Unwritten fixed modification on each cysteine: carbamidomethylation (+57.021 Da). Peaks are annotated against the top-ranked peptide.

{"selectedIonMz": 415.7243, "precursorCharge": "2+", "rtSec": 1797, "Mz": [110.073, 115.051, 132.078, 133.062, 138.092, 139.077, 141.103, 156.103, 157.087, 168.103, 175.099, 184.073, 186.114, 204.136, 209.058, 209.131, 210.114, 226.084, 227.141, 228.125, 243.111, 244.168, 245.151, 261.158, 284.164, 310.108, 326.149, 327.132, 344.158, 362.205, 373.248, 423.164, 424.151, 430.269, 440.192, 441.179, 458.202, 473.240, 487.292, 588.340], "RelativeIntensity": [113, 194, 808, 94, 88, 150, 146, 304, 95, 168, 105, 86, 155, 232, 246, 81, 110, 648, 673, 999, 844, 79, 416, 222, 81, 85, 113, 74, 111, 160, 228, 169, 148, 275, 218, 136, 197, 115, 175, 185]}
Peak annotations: nothing assigned
Peptide matches: not identified

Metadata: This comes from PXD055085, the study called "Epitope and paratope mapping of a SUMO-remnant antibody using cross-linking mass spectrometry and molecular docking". The analysed material came from Oryctolagus sp. 'Rabbit_OD'. The sample: material: purified SUMO-remnant antibody; treatment: cross-linked with NQTGG peptide (DSS). Proteolysis was carried out with trypsin.